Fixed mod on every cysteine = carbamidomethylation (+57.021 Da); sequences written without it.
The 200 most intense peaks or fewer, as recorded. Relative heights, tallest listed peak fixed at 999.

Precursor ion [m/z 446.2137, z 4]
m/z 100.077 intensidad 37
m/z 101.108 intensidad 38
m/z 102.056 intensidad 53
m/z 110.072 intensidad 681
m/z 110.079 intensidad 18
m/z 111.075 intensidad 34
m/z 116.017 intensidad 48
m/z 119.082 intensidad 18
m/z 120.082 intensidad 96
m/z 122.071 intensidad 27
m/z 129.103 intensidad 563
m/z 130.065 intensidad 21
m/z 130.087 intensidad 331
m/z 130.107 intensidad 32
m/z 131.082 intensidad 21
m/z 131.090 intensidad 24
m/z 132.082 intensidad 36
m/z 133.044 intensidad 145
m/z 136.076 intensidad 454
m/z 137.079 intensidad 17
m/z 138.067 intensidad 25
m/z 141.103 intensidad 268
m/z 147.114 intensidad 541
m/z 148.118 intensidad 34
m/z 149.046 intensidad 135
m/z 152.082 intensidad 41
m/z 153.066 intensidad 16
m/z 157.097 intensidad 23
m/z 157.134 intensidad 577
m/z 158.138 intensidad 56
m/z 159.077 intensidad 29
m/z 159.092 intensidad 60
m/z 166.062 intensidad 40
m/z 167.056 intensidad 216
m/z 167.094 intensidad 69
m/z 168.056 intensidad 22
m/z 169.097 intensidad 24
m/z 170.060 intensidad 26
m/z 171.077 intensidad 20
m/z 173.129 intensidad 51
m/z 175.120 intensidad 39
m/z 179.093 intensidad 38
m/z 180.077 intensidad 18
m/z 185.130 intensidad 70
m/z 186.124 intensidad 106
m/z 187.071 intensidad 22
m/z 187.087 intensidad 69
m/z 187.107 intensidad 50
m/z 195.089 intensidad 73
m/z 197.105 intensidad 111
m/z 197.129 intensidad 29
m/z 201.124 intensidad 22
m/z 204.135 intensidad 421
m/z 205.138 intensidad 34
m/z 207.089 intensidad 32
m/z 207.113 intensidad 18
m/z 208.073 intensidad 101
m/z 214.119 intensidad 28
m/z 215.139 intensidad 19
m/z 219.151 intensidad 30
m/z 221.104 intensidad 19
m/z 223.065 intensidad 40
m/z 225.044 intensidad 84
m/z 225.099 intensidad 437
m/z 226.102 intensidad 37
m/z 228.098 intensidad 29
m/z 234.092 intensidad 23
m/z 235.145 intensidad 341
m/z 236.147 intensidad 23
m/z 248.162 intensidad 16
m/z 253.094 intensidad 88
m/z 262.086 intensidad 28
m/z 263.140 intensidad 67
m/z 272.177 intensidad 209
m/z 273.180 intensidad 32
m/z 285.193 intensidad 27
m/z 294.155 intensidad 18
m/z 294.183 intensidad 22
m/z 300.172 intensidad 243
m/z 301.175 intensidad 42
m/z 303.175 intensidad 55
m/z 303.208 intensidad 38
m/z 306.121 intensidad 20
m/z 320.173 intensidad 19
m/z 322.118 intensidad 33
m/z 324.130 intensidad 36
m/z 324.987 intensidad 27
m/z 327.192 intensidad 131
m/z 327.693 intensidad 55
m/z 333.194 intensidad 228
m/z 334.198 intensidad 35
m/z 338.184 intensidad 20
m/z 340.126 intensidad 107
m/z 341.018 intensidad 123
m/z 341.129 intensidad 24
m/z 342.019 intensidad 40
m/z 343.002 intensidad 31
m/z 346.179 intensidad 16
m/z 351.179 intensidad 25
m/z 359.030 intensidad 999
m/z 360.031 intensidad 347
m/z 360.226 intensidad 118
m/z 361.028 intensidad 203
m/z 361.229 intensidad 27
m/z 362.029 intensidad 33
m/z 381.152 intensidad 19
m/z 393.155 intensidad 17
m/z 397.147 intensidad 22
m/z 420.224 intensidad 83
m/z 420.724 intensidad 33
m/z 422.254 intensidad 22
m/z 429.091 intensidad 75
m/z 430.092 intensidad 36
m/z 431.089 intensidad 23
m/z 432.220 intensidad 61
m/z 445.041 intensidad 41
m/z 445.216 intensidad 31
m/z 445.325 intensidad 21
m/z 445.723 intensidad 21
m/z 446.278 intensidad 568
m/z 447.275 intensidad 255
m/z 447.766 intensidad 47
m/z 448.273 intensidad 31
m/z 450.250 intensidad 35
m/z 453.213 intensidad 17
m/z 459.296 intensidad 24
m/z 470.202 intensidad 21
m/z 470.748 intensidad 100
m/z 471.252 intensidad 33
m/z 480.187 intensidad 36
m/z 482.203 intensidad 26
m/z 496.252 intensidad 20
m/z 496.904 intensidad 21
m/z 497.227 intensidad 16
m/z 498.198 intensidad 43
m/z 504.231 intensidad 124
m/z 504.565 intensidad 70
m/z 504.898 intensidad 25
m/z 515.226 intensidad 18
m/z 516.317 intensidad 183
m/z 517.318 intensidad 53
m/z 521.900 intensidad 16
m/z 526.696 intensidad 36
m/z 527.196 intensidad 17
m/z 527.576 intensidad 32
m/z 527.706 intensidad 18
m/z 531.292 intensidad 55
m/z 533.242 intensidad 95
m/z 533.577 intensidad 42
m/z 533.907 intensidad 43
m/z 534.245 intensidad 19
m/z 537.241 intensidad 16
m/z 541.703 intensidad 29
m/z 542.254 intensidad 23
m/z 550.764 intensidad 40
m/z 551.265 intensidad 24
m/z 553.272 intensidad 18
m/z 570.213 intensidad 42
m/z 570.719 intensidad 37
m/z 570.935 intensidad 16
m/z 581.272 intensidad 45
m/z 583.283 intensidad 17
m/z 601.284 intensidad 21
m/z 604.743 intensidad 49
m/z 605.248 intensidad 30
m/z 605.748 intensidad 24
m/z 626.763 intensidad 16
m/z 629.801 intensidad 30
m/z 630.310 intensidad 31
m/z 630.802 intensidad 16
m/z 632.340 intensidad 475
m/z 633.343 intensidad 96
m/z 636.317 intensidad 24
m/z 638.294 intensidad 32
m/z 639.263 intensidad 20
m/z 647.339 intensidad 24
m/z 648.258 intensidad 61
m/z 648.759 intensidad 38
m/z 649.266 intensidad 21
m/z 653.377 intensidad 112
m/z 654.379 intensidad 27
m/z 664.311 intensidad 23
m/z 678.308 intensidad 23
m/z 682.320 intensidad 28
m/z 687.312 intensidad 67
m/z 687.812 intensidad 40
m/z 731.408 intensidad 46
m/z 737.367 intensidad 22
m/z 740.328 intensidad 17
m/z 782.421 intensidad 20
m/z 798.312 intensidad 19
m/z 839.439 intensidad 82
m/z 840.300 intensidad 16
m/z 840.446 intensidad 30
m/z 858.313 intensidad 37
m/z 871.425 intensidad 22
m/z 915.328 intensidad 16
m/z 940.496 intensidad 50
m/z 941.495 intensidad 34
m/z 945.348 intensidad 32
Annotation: H immonium (110.072) | a_2 (157.134) | y_1-H2O (129.103) | y_1 (147.114) | y_2 (204.135) | y_1-NH3 (130.087) | y_6 (516.317) | C(cam) immonium (133.044) | y_7++ (327.192) | y_15+++ (504.231) | y_4 (360.226) | y_7 (653.377) | SHD internal (340.126) | y_2-H2O (186.124) | y_10++ (470.748) | y_16+++ (533.242) | y_9++ (420.224) | y_9 (839.439) | y_15+++ M+1 (504.565) | b_2 (185.130) | y_14++ (687.312) | a_2 M+1 (158.138) | y_7++ M+1 (327.693) | y_6 M+1 (517.318) | E immonium (102.056) | y_2-NH3 (187.107) | y_10 (940.496) | b_6 (581.272) | y_16+++ M+2 (533.907) | y_16+++ M+1 (533.577) | y_11++ (550.764) | y_14++ M+1 (687.812) | y_3 (303.208) | K immonium (101.108) | GEH internal (324.130) | y_2 M+1 (205.138) | H immonium M+1 (111.075) | y_10 M+1 (941.495) | y_1 M+1 (148.118) | SHD-H2O internal (322.118) | y_10++ M+1 (471.252) | y_9++ M+1 (420.724) | y_1-H2O M+1 (130.107) | y_9 M+1 (840.446) | y_13++ (629.801) | GVG internal (214.119) | b_7 (682.320) | y_3-H2O (285.193) | y_4 M+1 (361.229) | y_7 M+1 (654.379) | y_15+++ M+2 (504.898) | HGVG internal (351.179) | y_1-NH3 M+1 (131.090) | y_11++ M+1 (551.265) | y_5 (459.296) | SHD internal M+1 (341.129) | y_14-H2O++ (678.308) | b_7-H2O (664.311) | y_11-NH3++ (542.254) | SHDG internal (397.147) | y_12++ (601.284) | y_8 (782.421) | LSH internal (338.184) | GEH-H2O internal (306.121) | y_16+++ M+3 (534.245) | LSH-H2O internal (320.173) | GEHG internal (381.152) | a_6 (553.272) | LSHD internal (453.213) | b_15++ (740.328) | y_17+++ (570.935)
Best candidate: ALSHDGTCTGEHGVGVGK [near certain]
Modifications: only the fixed ones; Theoretical neutral mass: 1780.8162 Da; Explained intensity: 40%; Bond coverage: 17 of 17; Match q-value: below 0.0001; Protein match: D-lactate dehydrogenase (cytochrome) (DLD1, A0A1D8PGR9); Observed mass: 1780.826 Da

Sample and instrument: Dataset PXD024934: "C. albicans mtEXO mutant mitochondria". Derived from Candida albicans. Sample details: material: isolated mitochondria; extract: FASP trypsin digest. The peptides come from proteins digested with trypsin. Peptides were fragmented with HCD and the spectra were recorded on LTQ Orbitrap Elite.